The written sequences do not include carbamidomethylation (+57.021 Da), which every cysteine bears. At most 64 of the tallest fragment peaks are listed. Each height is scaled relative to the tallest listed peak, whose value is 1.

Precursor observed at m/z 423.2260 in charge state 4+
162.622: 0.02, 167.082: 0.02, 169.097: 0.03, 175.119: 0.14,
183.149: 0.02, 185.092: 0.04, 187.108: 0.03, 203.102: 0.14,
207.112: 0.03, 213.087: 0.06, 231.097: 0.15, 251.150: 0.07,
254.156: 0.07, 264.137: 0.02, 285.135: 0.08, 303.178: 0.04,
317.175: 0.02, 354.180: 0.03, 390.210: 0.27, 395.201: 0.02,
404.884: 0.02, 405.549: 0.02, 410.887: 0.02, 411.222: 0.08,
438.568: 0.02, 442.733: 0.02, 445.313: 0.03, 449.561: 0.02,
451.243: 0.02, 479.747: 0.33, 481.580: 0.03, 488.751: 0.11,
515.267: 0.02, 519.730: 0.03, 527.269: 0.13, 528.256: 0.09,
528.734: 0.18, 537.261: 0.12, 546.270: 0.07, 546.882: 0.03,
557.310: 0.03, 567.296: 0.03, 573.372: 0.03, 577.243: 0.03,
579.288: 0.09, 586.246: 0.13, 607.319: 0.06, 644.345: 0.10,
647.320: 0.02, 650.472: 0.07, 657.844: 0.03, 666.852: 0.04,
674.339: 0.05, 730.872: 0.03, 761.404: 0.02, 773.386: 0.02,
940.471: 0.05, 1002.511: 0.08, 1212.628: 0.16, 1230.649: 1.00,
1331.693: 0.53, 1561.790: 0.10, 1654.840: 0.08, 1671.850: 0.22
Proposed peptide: KTETPGRFVFHSQR
Estimated probability: 0.99
PTMs: none; Precursor error: +0.1 ppm; Intensity explained: 53%; Bond coverage: 10 of 13; Order taken from the database: G6-V9
Assigned peaks: 175.12 y1 | 203.10 internal TE-CO | 213.09 internal TE-H2O | 231.10 internal TE | 264.14 y4^2+ | 285.14 internal FH | 303.18 y2 | 390.21 y3 | 410.89 y10^3+ | 527.27 y4 | 567.30 y9^2+ | 607.32 y10-NH3^2+ | 657.84 y11-NH3^2+ | 674.34 y5 | 730.87 y12^2+ | 1212.63 y10-H2O | 1230.65 y10 | 1331.69 y11 | 1561.79 y13

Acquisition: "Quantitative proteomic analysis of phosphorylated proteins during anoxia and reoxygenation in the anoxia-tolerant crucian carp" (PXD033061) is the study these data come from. The sample under study is from Carassius carassius. Experimental condition: material: brain; extract: phosphopeptides (TiO2 enrichment). Digestion: trypsin. The mass spectrometer was Q Exactive.